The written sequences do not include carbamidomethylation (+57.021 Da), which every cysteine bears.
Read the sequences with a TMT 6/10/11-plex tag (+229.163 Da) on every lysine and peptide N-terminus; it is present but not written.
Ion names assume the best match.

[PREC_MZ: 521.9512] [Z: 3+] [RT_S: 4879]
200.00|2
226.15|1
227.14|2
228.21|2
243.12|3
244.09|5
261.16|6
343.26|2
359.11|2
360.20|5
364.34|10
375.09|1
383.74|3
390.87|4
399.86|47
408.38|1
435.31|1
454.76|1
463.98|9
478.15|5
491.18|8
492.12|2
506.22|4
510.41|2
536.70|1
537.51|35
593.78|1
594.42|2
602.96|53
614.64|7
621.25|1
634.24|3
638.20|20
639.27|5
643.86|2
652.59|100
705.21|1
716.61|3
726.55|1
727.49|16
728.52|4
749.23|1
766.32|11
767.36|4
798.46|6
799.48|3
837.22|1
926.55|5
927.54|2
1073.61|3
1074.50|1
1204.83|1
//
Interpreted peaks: 243.12 (y2-H2O) | 244.09 (y2-NH3) | 261.16 (y2) | 343.26 (b1) | 360.20 (y3) | 364.34 (b5++) | 390.87 (b6-H2O++) | 399.86 (b6++) | 463.98 (b7++) | 491.18 (y4) | 492.12 (y4 iso1) | 537.51 (b8++) | 602.96 (b9++) | 638.20 (y5) | 639.27 (y5 iso1) | 652.59 (b10++) | 716.61 (b11++) | 727.49 (b5) | 728.52 (b5 iso1) | 766.32 (y6) | 767.36 (y6 iso1) | 798.46 (b6) | 799.48 (b6 iso1) | 926.55 (b7) | 927.54 (b7 iso1) | 1073.61 (b8) | 1074.50 (b8 iso1)
Call: IVGDLAQFMVQN [99%]
Modified residues: only the fixed ones | Monoisotopic mass: 1562.8330 Da | Mass error: -0.8 ppm | Explained intensity: 88% | From protein: Pyruvate carboxylase, mitochondrial (PC, P11498) | Position in protein: 913-924 | Organism: Homo sapiens | Precursor neutral mass: 1562.832 Da | Termini: one end was not made by the enzyme | Residues whose order the peaks leave open: V2-L5

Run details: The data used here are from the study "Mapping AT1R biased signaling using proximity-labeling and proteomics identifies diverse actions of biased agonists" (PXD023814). Organism: Homo sapiens. Sample details: material: cells (streptavidin-enriched proximity-labeled proteins); genotype: doxycycline-inducible AT1R-APEX overexpression; extract: biotin-streptavidin enrichment; method: TMT multiplexed labeling, Orbitrap. Proteins were digested with trypsin. Ions fragmented via CID. Expect fragment mass errors of up to 0.5 m/z.